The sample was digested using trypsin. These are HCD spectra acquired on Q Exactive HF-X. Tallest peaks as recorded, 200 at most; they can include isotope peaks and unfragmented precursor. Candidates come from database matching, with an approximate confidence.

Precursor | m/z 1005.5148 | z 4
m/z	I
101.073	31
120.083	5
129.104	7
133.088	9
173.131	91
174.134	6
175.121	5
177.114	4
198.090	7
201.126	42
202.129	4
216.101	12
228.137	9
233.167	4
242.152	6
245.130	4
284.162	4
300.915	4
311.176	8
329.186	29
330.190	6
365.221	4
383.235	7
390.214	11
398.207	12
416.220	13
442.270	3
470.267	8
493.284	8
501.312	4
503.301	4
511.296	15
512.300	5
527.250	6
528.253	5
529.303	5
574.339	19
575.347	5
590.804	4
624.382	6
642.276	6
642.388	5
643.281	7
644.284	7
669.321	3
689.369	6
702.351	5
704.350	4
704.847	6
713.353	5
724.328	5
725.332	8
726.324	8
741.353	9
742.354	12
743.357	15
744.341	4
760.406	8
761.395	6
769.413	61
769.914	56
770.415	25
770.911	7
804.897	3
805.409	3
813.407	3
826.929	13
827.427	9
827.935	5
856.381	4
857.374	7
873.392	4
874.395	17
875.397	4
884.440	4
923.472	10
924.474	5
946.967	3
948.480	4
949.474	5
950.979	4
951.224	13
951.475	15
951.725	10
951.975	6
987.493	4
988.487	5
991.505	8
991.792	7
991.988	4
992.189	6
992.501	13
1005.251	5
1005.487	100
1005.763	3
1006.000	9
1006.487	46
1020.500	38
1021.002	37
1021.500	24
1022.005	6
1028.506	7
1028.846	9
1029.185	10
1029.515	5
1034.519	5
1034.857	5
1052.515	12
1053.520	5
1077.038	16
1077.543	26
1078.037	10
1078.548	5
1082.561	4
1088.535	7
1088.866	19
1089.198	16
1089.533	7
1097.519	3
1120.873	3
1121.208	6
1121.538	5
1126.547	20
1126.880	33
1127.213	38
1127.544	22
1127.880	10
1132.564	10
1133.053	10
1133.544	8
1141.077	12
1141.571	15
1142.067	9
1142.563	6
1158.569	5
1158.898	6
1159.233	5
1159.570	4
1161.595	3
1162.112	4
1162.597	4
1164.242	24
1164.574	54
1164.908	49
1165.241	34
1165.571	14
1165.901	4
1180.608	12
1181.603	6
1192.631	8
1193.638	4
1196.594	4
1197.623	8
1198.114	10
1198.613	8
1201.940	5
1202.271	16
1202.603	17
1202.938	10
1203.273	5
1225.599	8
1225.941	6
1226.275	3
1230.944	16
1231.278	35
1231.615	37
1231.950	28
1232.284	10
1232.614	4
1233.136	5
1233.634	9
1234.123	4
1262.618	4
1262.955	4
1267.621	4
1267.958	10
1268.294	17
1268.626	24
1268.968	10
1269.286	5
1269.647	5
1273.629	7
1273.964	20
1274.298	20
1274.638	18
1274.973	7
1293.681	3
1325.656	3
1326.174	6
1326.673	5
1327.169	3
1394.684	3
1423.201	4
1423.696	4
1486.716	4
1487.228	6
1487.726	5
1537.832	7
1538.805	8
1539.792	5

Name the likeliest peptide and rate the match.
  TVQSLLNYQGAGHNAAIQIGSQDDPFIKEYADAIGASR	very strong, 99%

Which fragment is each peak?
101.07 [Q immonium], 120.08 [F immonium], 173.13 [a2], 174.13 [a2 13C], 175.12 [y1], 198.09 [internal-QS-H2O], 201.13 [b2], 202.13 [b2 13C], 216.10 [internal-QS], 228.14 [internal-VQ], 242.15 [internal-IQ], 245.13 [y2-NH3], 311.18 [b3-H2O], 329.19 [b3], 330.19 [b3 13C], 390.21 [y4], 398.21 [b4-H2O], 416.22 [b4], 442.27 [internal-QSLL], 501.31 [a5], 503.30 [y5], 511.30 [b5-H2O], 512.30 [b5-H2O 13C], 529.30 [b5], 574.34 [y6], 575.35 [y6 13C], 590.80 [y11 2+], 624.38 [b6-H2O], 642.39 [b6], 689.37 [y7], 760.41 [y8], 769.41 [y14 2+], 769.91 [y14 2+ 13C], 770.42 [y14 2+ 13C2], 770.91 [y14 2+ 13C3], 804.90 [b16-NH3 2+], 813.41 [b16 2+], 826.93 [y15 2+], 827.43 [y15 2+ 13C], 827.94 [y15 2+ 13C2], 884.44 [y16 2+], 923.47 [y9], 924.47 [y9 13C], 948.48 [y17 2+], 991.51 [y29 3+], 991.99 [y18 2+], 1020.50 [y19 2+], 1021.00 [y19 2+ 13C], 1021.50 [y19 2+ 13C2], 1022.01 [y19 2+ 13C3], 1034.52 [y10-H2O], 1052.52 [y10], 1053.52 [y10 13C], 1077.04 [y20 2+], 1077.54 [y20 2+ 13C], 1078.04 [y20 2+ 13C2], 1078.55 [y20 2+ 13C3], 1088.54 [y31 3+], 1088.87 [y31 3+ 13C], 1089.20 [y31 3+ 13C2], 1089.53 [y31 3+ 13C3], 1126.55 [y32 3+], 1126.88 [y32 3+ 13C], 1127.21 [y32 3+ 13C2], 1127.54 [y32 3+ 13C3], 1132.56 [y21-NH3 2+], 1141.08 [y21 2+], 1141.57 [y21 2+ 13C], 1142.07 [y21 2+ 13C2], 1142.56 [y21 2+ 13C3], 1162.60 [y11-H2O], 1164.24 [y33 3+], 1164.57 [y33 3+ 13C], 1164.91 [y33 3+ 13C2], 1165.24 [y33 3+ 13C3], 1180.61 [y11], 1181.60 [y11 13C], 1197.62 [y22 2+], 1201.94 [y34 3+], 1202.27 [y34 3+ 13C], 1202.60 [y34 3+ 13C2], 1202.94 [y34 3+ 13C3], 1230.94 [y35 3+], 1231.28 [y35 3+ 13C], 1231.62 [y35 3+ 13C2], 1231.95 [y35 3+ 13C3], 1233.14 [y23 2+], 1233.63 [y23 2+ 13C], 1273.63 [y36 3+], 1273.96 [y36 3+ 13C], 1274.30 [y36 3+ 13C2], 1274.64 [y36 3+ 13C3], 1293.68 [y12], 1325.66 [y25 2+], 1537.83 [y14]